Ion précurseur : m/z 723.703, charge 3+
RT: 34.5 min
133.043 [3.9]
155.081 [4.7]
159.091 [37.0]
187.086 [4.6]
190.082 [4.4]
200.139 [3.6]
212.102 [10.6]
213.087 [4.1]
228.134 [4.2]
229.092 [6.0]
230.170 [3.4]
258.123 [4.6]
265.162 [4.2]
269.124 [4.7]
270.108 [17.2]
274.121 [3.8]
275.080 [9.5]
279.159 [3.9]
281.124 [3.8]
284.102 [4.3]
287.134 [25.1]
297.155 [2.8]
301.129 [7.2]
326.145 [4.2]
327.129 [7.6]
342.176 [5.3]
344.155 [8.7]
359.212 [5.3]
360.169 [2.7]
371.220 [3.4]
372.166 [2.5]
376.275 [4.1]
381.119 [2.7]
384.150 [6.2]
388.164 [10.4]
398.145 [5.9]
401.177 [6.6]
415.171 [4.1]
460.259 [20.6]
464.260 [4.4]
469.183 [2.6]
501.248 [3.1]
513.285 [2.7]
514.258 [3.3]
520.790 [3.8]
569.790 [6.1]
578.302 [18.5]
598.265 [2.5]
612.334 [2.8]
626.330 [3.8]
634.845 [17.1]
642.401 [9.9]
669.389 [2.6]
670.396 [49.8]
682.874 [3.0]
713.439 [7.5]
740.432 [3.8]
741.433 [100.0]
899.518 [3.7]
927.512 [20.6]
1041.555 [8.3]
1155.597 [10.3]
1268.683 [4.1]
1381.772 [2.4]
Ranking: {"(tmt)-ETPIAWNNLLC(cam)NIGGPNG": "99%"}
PTMs: a TMT 6/10/11-plex tag on the N-terminus and carbamidomethylation on C11
Theoretical neutral mass: 2168.0887 Da
Cleavages seen: 14 of 17
Taxon: Chaetomium thermophilum
Cleavage: one end was not made by the enzyme
Residues the ladder does not order: P3-I4, C11-N12, N17-G18
Fragment assignments: {"b5": 741.433, "b4": 670.396, "imm. W": 159.091, "y3": 287.134, "b2": 460.259, "b6": 927.512, "y3-NH3": 270.108, "internal-PN": 212.102, "internal-LC(cam)N": 388.164, "b8": 1155.597, "a4": 642.401, "internal-C(cam)N": 275.080, "y4": 344.155, "b7": 1041.555, "y4-NH3": 327.129, "a5": 713.439, "internal-WN": 301.129, "y5": 401.177, "y5-NH3": 384.150, "internal-NN": 229.092, "b1": 359.212, "internal-NNL": 342.176, "internal-GP": 155.081, "y3-H2O": 269.124, "internal-AW": 258.123, "y2": 190.082, "y4-H2O": 326.145, "internal-NL": 228.134, "internal-WNN": 415.171, "b9": 1268.683, "imm. C(cam)": 133.043, "internal-LC(cam)": 274.121, "a6": 899.518, "internal-NL-CO": 200.139, "intact tag": 230.170, "y6": 514.258, "internal-NLLC(cam)": 501.248, "internal-AWN": 372.166, "b10": 1381.772}

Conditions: The biological material was derived from Thermochaetoides thermophila. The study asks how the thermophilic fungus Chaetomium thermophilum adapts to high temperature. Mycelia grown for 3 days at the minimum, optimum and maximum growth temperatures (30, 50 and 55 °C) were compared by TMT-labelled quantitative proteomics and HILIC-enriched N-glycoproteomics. The sample: strain: CGMCC 3.17990; material: mycelium; medium: CCM medium; time: 3 days growth; temperature: 30, 50 and 55 °C mixed in one TMT set; fraction: 13. Protein cleavage by trypsin. Spectra were acquired by HCD fragmentation; the instrument was Q Exactive Plus.